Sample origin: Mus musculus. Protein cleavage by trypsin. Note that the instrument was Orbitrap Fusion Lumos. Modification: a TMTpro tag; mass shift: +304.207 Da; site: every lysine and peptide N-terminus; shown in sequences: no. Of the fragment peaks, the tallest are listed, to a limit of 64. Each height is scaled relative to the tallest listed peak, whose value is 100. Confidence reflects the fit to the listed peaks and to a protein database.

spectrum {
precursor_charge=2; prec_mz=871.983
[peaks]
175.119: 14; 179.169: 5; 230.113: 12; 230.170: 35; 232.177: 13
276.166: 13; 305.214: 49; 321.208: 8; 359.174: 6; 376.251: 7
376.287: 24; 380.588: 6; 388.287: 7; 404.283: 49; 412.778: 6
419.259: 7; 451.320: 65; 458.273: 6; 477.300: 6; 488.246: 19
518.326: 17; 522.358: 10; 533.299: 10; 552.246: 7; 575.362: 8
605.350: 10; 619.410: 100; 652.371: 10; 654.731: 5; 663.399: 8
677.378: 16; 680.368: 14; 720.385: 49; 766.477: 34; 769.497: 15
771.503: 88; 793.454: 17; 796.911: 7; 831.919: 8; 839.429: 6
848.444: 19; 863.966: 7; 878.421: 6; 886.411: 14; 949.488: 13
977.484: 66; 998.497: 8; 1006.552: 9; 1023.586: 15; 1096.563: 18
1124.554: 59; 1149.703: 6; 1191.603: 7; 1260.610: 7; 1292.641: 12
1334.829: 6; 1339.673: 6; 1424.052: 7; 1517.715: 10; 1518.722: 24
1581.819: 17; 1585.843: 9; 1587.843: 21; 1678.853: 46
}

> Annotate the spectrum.
305.214	intact tag
376.287	a1
404.283	b1
451.320	y1
518.326	b2
522.358	y2
619.410	y3
720.385	b4
766.477	y4
848.444	b5
949.488	a6
977.484	b6
1006.552	y6-17
1023.586	y6
1096.563	a7
1124.554	b7
1292.641	b9
1339.673	y9

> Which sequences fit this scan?
VNSDQEFPAK - 99%

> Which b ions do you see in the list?
b1, b2, b4, b5, b6, b7 and b9.